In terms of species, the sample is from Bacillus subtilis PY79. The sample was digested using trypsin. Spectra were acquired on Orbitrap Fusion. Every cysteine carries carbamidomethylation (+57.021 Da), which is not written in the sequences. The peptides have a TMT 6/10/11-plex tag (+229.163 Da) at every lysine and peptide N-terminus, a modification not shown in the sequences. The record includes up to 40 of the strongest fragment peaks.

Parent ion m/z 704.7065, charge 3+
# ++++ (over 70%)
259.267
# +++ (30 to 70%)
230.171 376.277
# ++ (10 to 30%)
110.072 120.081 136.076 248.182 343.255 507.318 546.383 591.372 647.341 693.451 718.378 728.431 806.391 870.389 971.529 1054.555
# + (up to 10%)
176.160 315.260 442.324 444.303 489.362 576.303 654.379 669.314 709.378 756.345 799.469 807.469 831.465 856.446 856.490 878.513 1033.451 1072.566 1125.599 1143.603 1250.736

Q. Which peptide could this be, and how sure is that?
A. TIFHAGDTALFSDMK - 90%

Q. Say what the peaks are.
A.
y1 376.277
y2 507.318
y4 709.378
y5 856.446
b2 444.303
b3 591.372
b4 728.431
b5 799.469
b6 856.490
b8 1072.566
b9 1143.603
b8-H2O 1054.555
b9-H2O 1125.599
imm. H 110.072
imm. F 120.081
tag ion 230.171

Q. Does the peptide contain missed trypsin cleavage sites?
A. Missed cleavages: none.